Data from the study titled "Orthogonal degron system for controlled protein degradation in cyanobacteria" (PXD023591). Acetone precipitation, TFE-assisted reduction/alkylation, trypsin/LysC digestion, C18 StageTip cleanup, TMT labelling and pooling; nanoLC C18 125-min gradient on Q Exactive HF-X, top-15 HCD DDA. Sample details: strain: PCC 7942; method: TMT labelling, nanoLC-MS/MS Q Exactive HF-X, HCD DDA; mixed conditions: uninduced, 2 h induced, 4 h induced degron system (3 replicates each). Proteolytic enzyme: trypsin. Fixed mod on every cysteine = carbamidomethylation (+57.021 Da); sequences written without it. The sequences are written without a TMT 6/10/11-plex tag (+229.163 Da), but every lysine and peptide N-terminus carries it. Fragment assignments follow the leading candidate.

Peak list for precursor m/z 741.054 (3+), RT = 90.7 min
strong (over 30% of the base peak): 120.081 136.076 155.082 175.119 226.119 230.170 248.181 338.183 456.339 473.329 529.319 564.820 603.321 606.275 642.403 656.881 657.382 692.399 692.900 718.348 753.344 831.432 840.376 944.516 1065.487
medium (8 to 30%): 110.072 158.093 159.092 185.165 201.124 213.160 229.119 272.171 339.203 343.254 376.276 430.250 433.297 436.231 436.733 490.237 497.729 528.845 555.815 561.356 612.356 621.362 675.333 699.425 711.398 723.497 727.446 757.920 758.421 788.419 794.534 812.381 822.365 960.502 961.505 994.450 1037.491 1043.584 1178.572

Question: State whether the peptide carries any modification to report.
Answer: None.

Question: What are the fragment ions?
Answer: {"imm(F)": 120.081, "y1-NH3+": 158.093, "y1+": 175.119, "internal PGA": 226.119, "cleaved tag": 230.170, "internal PGAL": 339.203, "y4+": 490.237, "y5+": 603.321, "b3+": 606.275, "y6+": 718.348, "b4+": 753.344, "a5+": 812.381, "b5-H2O+": 822.365, "y7+": 831.432, "b5+": 840.376, "y8+": 944.516, "b7+": 994.450, "a8+": 1037.491, "y9+": 1043.584, "b8+": 1065.487, "b9+": 1178.572}

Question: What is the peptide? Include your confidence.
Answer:
1. TCDFSPGALVLLDLNNSR, probability 99%
Probably co-isolated: MQDAITAVINASDVQGK/3 at m/z 740.41, with y1+ 376.276, y2+ 433.297, y3+ 561.356, b4+ 675.333, b5+ 788.419, b7+ 960.502